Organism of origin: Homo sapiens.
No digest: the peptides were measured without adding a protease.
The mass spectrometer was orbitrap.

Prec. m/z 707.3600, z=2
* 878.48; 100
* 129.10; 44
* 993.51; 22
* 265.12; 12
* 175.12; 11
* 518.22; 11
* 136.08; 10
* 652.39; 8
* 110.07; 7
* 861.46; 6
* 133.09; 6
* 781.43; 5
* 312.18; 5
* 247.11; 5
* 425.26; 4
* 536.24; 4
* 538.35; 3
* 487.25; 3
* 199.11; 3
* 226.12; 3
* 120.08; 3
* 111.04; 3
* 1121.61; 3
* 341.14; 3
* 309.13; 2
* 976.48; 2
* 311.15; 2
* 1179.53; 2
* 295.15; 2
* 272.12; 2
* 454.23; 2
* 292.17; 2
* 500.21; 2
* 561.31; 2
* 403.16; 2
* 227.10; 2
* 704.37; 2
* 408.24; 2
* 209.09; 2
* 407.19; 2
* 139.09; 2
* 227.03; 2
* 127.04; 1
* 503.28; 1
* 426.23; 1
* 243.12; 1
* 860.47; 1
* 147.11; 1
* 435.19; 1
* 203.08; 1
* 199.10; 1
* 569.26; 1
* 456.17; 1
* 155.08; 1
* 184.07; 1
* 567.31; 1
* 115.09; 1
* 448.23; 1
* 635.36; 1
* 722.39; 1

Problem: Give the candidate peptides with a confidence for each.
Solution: EYKDPENILHR
Match probability: 99%
Other candidates: -

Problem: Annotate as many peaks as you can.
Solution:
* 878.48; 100 [y7]
* 129.10; 44 [none]
* 993.51; 22 [y8]
* 265.12; 12 [a2]
* 175.12; 11 [y1]
* 518.22; 11 [b4-H2O]
* 136.08; 10 [imm. Y]
* 652.39; 8 [y5]
* 110.07; 7 [imm. H]
* 861.46; 6 [y7-NH3]
* 133.09; 6 [none]
* 781.43; 5 [y6]
* 312.18; 5 [y2]
* 247.11; 5 [none]
* 425.26; 4 [y3]
* 536.24; 4 [b4]
* 538.35; 3 [y4]
* 487.25; 3 [none]
* 199.11; 3 [int(PE-CO)]
* 226.12; 3 [none]
* 120.08; 3 [none]
* 111.04; 3 [none]
* 1121.61; 3 [y9]
* 341.14; 3 [int(PEN)]
* 309.13; 2 [none]
* 976.48; 2 [y8-NH3]
* 311.15; 2 [none]
* 1179.53; 2 [none]
* 295.15; 2 [y2-NH3]
* 272.12; 2 [none]
* 454.23; 2 [int(PENI)]
* 292.17; 2 [int(YK)]
* 500.21; 2 [none]
* 561.31; 2 [y9^2]
* 403.16; 2 [none]
* 227.10; 2 [int(PE)]
* 704.37; 2 [int(PENILH)]
* 408.24; 2 [y3-NH3]
* 209.09; 2 [int(PE-H2O)]
* 407.19; 2 [int(YKD)]
* 139.09; 2 [none]
* 227.03; 2 [none]
* 127.04; 1 [none]
* 503.28; 1 [none]
* 426.23; 1 [none]
* 243.12; 1 [none]
* 860.47; 1 [y7-H2O]
* 147.11; 1 [none]
* 435.19; 1 [none]
* 203.08; 1 [none]
* 199.10; 1 [none]
* 569.26; 1 [none]
* 456.17; 1 [int(DPEN)]
* 155.08; 1 [none]
* 184.07; 1 [none]
* 567.31; 1 [int(PENIL)]
* 115.09; 1 [none]
* 448.23; 1 [none]
* 635.36; 1 [y5-NH3]
* 722.39; 1 [none]